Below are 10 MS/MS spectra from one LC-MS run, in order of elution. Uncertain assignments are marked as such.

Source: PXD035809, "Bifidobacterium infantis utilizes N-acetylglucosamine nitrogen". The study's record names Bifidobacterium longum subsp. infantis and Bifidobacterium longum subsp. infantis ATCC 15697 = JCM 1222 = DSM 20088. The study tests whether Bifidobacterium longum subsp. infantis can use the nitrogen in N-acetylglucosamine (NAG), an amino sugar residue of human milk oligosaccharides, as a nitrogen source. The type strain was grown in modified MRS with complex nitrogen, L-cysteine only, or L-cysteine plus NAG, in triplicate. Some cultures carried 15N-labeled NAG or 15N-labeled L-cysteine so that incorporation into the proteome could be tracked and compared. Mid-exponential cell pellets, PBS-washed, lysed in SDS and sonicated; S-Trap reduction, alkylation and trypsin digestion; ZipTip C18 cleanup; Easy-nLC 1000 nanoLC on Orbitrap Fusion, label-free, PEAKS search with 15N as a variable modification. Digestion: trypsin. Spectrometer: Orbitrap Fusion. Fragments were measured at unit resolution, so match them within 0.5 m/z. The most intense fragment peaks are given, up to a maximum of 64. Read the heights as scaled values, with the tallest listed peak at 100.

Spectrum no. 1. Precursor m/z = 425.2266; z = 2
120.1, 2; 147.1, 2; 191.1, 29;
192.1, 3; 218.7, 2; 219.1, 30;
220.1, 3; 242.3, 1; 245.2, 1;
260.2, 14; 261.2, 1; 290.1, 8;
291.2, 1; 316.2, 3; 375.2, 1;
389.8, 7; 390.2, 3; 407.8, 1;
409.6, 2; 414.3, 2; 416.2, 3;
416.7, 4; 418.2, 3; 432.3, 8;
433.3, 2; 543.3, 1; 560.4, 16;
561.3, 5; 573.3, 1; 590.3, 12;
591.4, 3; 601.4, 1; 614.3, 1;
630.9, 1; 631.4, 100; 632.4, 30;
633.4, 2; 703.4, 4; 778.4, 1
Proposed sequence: AFAQGDIK
Probability: 0.99
Molecular formula: C38H60N10O12; Mass error: -0.7 ppm; Backbone bonds with an ion: 7 of 7; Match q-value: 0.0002; Order not fixed by the main ion series: none
Assigned peaks: 120.1 -> imm. F | 147.1 -> y1 | 191.1 -> a2 | 219.1 -> b2 | 260.2 -> y2 | 290.1 -> b3 | 316.2 -> y6 2+ | 375.2 -> y3 | 389.8 -> y7 2+ | 416.2 -> precursor-H2O 2+ | 418.2 -> b4 | 432.3 -> y4 | 433.3 -> y4 M+1 | 560.4 -> y5 | 561.3 -> y5 M+1 | 590.3 -> b6 | 591.4 -> b6 M+1 | 631.4 -> y6 | 632.4 -> y6 M+1 | 703.4 -> b7

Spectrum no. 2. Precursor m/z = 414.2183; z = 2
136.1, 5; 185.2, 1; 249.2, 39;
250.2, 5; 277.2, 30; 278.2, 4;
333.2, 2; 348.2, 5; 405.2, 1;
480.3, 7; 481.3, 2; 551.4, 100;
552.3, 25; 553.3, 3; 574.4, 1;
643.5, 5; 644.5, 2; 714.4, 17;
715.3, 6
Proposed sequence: IYAFADK
Probability: 0.99
Molecular formula: C40H58N8O11; Mass error: -0.6 ppm; Backbone bonds with an ion: 4 of 6; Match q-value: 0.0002; Order not fixed by the main ion series: A5-K7
Assigned peaks: 136.1 -> imm. Y | 249.2 -> a2 | 277.2 -> b2 | 333.2 -> y3 | 348.2 -> b3 | 480.3 -> y4 | 481.3 -> y4 M+1 | 551.4 -> y5 | 552.3 -> y5 M+1 | 714.4 -> y6 | 715.3 -> y6 M+1

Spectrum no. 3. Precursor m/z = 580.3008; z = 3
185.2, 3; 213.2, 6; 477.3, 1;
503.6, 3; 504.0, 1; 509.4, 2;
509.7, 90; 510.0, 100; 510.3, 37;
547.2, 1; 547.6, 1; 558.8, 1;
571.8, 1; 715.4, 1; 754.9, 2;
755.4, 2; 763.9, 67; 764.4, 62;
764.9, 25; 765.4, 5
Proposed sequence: VLPTDRPDAWEVQGR
Probability: 0.60
Not ruled out: none of these (prob. 0.40)
Assigned peaks: 185.2 -> a2 | 213.2 -> b2 | 510.0 -> y13 3+ | 763.9 -> y13 2+

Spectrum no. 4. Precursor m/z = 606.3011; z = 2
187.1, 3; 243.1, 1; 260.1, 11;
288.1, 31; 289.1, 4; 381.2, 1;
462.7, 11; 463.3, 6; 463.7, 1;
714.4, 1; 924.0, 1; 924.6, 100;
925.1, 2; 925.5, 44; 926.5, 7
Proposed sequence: TWPLC[+45.9877]LAYAK
Probability: 0.90
Assigned peaks: 260.1 -> a2 | 288.1 -> b2 | 381.2 -> y3 | 462.7 -> y8 2+ | 714.4 -> y6 | 924.6 -> y8

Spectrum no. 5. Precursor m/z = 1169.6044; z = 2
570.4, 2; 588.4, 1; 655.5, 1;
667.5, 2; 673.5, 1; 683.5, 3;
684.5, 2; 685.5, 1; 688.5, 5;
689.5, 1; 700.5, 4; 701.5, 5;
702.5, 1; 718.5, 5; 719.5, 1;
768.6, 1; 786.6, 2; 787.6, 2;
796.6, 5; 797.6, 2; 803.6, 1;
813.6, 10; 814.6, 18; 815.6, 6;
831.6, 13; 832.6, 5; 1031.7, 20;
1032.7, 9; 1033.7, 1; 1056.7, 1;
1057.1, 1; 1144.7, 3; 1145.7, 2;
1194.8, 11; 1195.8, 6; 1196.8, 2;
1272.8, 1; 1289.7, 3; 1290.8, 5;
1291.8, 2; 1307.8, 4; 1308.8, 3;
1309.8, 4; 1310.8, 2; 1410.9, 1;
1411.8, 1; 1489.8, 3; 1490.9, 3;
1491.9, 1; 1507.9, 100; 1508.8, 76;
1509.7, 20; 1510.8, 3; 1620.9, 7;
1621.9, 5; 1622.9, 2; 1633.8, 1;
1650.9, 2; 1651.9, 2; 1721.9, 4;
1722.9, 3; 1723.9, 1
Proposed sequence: ILFNETLPTDYPFVNEQVAK
Probability: 0.99
Molecular formula: C109H164N24O33; Mass error: +2.1 ppm; Backbone bonds with an ion: 8 of 19; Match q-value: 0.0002; Order not fixed by the main ion series: I1-E5, P8-T9, P12-F13, N15-K20
Assigned peaks: 688.5 -> y6 | 689.5 -> y6 M+1 | 700.5 -> b6-H2O | 701.5 -> b6-NH3 | 702.5 -> b6-NH3 M+1 | 718.5 -> b6 | 719.5 -> b6 M+1 | 787.6 -> y7 | 813.6 -> b7-H2O | 814.6 -> b7-NH3 | 815.6 -> b7-NH3 M+1 | 831.6 -> b7 | 832.6 -> b7 M+1 | 1031.7 -> y9 | 1032.7 -> y9 M+1 | 1144.7 -> b10 | 1145.7 -> b10 M+1 | 1194.8 -> y10 | 1195.8 -> y10 M+1 | 1289.7 -> b11-H2O | 1290.8 -> b11-NH3 | 1307.8 -> b11 | 1308.8 -> b11 M+1 | 1309.8 -> y11 | 1310.8 -> y11 M+1 | 1489.8 -> y13-H2O | 1490.9 -> y13-NH3 | 1491.9 -> y13-NH3 M+1 | 1507.9 -> y13 | 1508.8 -> y13 M+1 | 1620.9 -> y14 | 1621.9 -> y14 M+1 | 1721.9 -> y15 | 1722.9 -> y15 M+1

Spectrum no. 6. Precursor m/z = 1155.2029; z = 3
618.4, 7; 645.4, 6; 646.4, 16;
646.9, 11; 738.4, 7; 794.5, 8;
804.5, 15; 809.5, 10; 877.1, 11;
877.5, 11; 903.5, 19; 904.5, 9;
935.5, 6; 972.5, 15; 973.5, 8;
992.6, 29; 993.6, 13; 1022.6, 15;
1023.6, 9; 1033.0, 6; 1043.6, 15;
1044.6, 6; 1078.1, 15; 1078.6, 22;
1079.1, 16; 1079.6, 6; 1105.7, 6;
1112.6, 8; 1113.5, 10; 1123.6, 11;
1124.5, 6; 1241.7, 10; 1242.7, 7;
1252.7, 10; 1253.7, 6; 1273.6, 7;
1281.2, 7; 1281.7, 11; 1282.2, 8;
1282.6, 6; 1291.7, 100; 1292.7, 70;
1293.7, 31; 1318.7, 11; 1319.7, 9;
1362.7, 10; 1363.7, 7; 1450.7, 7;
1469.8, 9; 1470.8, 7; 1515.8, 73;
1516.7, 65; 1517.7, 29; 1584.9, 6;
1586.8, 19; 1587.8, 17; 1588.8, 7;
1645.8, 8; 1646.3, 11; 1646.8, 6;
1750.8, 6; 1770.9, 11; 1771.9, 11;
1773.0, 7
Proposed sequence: YVAPIEETPLQDIDSVDESAPATSMWADAWR
Probability: 0.90
Molecular formula: C153H227N37O53S; Mass error: -1.6 ppm; Backbone bonds with an ion: 13 of 30; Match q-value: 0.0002; Order not fixed by the main ion series: Y1-T8, P9-L10, D12-I13, S15-V16, D17-S19, P21-A22, A27-R31
Assigned peaks: 618.4 -> y5 | 645.4 -> a6 | 646.4 -> y11 2+ | 804.5 -> y6 | 877.1 -> b16-H2O 2+ | 903.5 -> b8 | 904.5 -> b8 M+1 | 935.5 -> y7 | 972.5 -> a9 | 1022.6 -> y8 | 1023.6 -> y8 M+1 | 1078.1 -> b20-H2O 2+ | 1105.7 -> y9-H2O | 1113.5 -> b10 | 1123.6 -> y9 | 1124.5 -> y9 M+1 | 1241.7 -> b11 | 1242.7 -> b11 M+1 | 1273.6 -> y11-H2O | 1281.2 -> y23 2+ | 1291.7 -> y11 | 1292.7 -> y11 M+1 | 1362.7 -> y12 | 1363.7 -> y12 M+1 | 1469.8 -> b13 | 1470.8 -> b13 M+1 | 1584.9 -> b14 | 1770.9 -> b16 | 1771.9 -> b16 M+1

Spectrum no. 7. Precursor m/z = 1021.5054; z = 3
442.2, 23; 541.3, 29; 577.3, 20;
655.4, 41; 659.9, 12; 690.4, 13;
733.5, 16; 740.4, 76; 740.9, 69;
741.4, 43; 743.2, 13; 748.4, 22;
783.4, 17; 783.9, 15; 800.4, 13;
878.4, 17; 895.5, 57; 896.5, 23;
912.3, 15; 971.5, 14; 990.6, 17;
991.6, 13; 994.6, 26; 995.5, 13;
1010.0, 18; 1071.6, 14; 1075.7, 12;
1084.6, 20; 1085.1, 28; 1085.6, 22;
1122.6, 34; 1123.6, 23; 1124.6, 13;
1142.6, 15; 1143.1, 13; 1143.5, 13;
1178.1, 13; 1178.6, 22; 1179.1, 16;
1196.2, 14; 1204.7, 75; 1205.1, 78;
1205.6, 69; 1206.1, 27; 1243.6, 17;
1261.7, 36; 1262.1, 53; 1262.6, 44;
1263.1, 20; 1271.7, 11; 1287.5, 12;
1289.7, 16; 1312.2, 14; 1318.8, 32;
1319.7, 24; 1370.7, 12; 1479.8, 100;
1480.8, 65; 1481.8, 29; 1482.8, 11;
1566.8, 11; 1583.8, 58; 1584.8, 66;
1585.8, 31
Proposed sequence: DINVVNPSTGDEQTLPFIQVFDESELR
Probability: 0.90
Molecular formula: C134H208N34O48; Mass error: +2.1 ppm; Backbone bonds with an ion: 8 of 26; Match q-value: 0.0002; Order not fixed by the main ion series: D1-V4, P7-L15, P16-I18, D22-R27
Assigned peaks: 442.2 -> b4 | 541.3 -> b5 | 655.4 -> b6 | 740.4 -> y12 2+ | 748.4 -> y6 | 783.4 -> b15-H2O 2+ | 878.4 -> y7-NH3 | 895.5 -> y7 | 896.5 -> y7 M+1 | 971.5 -> b18 2+ | 994.6 -> y8 | 995.5 -> y8 M+1 | 1075.7 -> b20-H2O 2+ | 1084.6 -> b20 2+ or a11 | 1122.6 -> y9 | 1123.6 -> y9 M+1 | 1204.7 -> y21 2+ | 1261.7 -> y22 2+ | 1479.8 -> y12 | 1480.8 -> y12 M+1 | 1566.8 -> b15-NH3 | 1583.8 -> b15 | 1584.8 -> b15 M+1

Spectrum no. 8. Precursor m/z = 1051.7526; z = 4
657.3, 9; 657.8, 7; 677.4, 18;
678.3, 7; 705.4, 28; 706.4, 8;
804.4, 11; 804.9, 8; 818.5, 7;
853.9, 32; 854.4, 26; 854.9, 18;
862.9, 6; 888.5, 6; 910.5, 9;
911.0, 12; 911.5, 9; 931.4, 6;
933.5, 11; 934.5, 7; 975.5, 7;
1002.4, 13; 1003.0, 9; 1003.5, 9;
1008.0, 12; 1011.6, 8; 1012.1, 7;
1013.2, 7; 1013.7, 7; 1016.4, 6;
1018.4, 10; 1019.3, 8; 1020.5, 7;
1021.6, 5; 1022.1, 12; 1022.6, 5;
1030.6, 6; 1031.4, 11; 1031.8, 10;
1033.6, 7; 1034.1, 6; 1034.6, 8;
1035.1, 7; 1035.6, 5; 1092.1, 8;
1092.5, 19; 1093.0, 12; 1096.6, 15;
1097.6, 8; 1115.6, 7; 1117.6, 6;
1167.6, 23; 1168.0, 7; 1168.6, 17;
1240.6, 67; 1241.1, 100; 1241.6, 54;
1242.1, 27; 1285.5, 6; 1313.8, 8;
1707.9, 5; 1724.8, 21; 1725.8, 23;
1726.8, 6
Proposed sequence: YDVEGISQELFDQTVPTVFSEPQVDNVAYDLPDFAGAK
Probability: 0.90
Molecular formula: C190H279N43O65; Mass error: -0.8 ppm; Backbone bonds with an ion: 11 of 37; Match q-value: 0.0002; Order not fixed by the main ion series: Y1-I6, S7-V15, T17-V18, S20-E21, P22-V27, P32-K38
Assigned peaks: 677.4 -> b6 | 678.3 -> b6 M+1 | 705.4 -> y7 | 706.4 -> y7 M+1 | 818.5 -> y8 | 910.5 -> y17 2+ | 911.5 -> b16 2+ | 933.5 -> y9 | 934.5 -> y9 M+1 | 1018.4 -> y19 2+ | 1092.5 -> y20 2+ | 1096.6 -> y10 | 1097.6 -> y10 M+1 | 1117.6 -> b10-NH3 | 1167.6 -> y11 | 1240.6 -> y23 2+ | 1707.9 -> b15-NH3 | 1724.8 -> b15 | 1725.8 -> b15 M+1

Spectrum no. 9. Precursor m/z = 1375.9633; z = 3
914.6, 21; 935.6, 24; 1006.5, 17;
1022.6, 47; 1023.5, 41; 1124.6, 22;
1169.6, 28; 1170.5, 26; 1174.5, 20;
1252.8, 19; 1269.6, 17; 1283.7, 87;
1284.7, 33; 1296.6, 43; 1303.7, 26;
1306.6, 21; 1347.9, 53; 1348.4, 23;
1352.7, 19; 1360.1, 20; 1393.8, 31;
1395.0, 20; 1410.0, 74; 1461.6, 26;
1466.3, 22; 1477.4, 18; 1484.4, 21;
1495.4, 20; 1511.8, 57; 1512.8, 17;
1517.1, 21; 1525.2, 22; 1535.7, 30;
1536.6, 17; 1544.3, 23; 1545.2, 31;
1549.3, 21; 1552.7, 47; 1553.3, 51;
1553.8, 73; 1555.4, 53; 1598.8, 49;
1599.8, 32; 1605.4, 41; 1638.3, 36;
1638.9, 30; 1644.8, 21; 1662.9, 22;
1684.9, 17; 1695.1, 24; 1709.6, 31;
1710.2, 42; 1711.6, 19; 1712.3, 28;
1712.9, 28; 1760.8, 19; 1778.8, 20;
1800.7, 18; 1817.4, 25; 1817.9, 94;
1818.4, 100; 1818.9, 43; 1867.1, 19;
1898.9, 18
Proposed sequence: DTIYPNFGLGGDGDLGDATFSDADLSDLNFSNLEFGDLK
Probability: 0.90
Molecular formula: C182H265N43O67; Mass error: +0.7 ppm; Backbone bonds with an ion: 14 of 38; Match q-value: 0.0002; Order not fixed by the main ion series: D1-I3, P5-F7, G8-G13, G16-A18, T19-L25, D27-L28, N32-L33, E34-K39
Assigned peaks: 935.6 -> y8 | 1022.6 -> y9 | 1169.6 -> y10 | 1174.5 -> y21 2+ | 1283.7 -> y11 | 1284.7 -> y11 M+1 | 1352.7 -> y25 2+ | 1410.0 -> y26 2+ | 1511.8 -> y13 | 1512.8 -> y13 M+1 | 1535.7 -> b15 | 1536.6 -> b15 M+1 | 1552.7 -> b30 2+ | 1598.8 -> y14 | 1599.8 -> y14 M+1 | 1638.3 -> y32 2+ | 1710.2 -> b33 2+ | 1760.8 -> b18-H2O | 1778.8 -> b18 | 1817.4 -> y35 2+ | 1898.9 -> y36 2+

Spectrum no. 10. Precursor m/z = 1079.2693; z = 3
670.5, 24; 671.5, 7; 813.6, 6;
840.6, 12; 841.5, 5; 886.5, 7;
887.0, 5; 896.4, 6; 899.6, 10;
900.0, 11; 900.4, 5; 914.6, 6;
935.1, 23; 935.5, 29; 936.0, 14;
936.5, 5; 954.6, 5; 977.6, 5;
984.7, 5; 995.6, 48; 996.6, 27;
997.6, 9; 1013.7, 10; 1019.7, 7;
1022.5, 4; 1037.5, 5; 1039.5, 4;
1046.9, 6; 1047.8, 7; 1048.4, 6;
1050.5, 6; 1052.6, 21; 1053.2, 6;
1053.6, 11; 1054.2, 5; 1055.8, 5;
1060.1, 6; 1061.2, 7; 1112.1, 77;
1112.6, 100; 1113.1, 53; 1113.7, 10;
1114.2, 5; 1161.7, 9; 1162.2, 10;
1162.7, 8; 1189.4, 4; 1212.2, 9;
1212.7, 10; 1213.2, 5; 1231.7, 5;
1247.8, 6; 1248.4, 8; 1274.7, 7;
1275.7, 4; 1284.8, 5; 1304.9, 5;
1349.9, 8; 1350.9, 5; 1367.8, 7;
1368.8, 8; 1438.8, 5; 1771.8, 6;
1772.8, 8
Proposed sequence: DLLSSLLATVGPTVAPVGSFNNEIGLPLTALR
Probability: 0.90
Molecular formula: C146H243N37O45; Mass error: -0.1 ppm; Backbone bonds with an ion: 9 of 31; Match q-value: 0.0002; Order not fixed by the main ion series: D1-L7, G11-T13, P16-I24, G25-L26, P27-R32
Assigned peaks: 670.5 -> y6 | 671.5 -> y6 M+1 | 813.6 -> b8 | 840.6 -> y8 | 841.5 -> y8 M+1 | 896.4 -> b9-H2O | 900.0 -> y17 2+ | 914.6 -> b9 | 935.1 -> y18 2+ | 954.6 -> b20-H2O 2+ | 984.7 -> y19 2+ | 995.6 -> b10-H2O | 996.6 -> b10-H2O M+1 | 1013.7 -> b10 | 1052.6 -> b11-H2O | 1112.1 -> y22 2+ | 1161.7 -> y23 2+ | 1212.2 -> y24 2+ | 1247.8 -> y25 2+ | 1349.9 -> b14-H2O | 1350.9 -> b14-H2O M+1 | 1367.8 -> b14 | 1438.8 -> b15